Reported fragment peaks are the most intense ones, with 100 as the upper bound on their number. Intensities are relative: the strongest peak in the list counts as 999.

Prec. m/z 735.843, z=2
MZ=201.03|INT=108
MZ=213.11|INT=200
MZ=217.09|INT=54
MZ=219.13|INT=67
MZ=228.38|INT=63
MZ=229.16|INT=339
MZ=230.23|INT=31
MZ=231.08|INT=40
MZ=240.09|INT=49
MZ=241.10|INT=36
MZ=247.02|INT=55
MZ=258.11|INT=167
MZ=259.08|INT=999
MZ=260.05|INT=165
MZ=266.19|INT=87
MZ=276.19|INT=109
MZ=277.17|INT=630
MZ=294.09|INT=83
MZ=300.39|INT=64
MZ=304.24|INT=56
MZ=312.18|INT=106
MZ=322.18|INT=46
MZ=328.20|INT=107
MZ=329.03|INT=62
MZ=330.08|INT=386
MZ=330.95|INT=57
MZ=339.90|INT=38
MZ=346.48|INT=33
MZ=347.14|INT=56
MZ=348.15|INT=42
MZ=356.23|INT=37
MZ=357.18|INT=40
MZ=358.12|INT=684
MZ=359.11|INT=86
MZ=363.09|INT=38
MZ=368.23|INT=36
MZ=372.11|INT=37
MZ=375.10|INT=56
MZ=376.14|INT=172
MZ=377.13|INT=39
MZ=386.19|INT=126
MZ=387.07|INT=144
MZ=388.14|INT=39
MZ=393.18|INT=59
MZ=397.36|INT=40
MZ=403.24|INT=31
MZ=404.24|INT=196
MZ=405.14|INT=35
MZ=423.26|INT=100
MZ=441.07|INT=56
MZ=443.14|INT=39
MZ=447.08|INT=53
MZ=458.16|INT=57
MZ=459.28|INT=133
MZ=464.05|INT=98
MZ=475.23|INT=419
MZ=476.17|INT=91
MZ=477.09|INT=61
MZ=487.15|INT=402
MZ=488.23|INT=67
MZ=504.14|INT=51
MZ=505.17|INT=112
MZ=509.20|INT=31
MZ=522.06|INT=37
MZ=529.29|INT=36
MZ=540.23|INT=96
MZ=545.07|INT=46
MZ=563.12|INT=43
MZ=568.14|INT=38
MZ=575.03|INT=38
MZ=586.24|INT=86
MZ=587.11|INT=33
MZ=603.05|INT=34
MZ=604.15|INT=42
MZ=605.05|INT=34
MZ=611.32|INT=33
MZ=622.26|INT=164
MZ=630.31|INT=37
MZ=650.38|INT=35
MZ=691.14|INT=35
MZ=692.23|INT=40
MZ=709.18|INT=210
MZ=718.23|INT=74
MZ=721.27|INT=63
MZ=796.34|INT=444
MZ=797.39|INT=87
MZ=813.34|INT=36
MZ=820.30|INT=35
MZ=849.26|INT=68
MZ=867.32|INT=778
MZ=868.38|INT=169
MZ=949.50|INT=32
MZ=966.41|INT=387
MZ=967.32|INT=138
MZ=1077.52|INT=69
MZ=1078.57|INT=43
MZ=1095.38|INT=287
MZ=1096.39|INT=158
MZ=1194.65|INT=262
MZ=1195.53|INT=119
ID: EM(+15.99)VEVASSFAQEK (almost certain, 99%)
Modifications: oxidation on M2; Matched intensity: 64%; Cleavages seen: 10 of 12; From protein: Uncharacterized methyltransferase YcgJ (ycgJ, O31474); Taxon: Bacillus subtilis; Measured neutral mass: 1469.671 Da
Fragment matches:
258.11 y2-H2O
259.08 b2-H2O
276.19 y2
277.17 b2
358.12 b3-H2O
359.11 b3-H2O 13C
376.14 b3
377.13 b3 13C
386.19 y3-H2O
387.07 y3-NH3
388.14 y3-NH3 13C
404.24 y3
405.14 y3 13C
458.16 y4-NH3
475.23 y4
476.17 y4 13C
487.15 b4-H2O
488.23 b4-H2O 13C
505.17 b4
586.24 b5-H2O
587.11 b5-H2O 13C
622.26 y5
709.18 y6
796.34 y7
797.39 y7 13C
867.32 y8
868.38 y8 13C
949.50 y9-NH3
966.41 y9
967.32 y9 13C
1077.52 y10-H2O
1095.38 y10
1096.39 y10 13C
1194.65 y11

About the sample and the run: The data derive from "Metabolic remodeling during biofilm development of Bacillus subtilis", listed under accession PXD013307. The analysed material came from Bacillus subtilis subsp. subtilis NCIB 3610 = ATCC 6051 = DSM 10. Experimental condition: strain: NCIB 3610; material: pellicle biofilm cells; time: 28 h. Protease used: trypsin. The fragments were produced by HCD. Fragment tolerance: 0.5 m/z.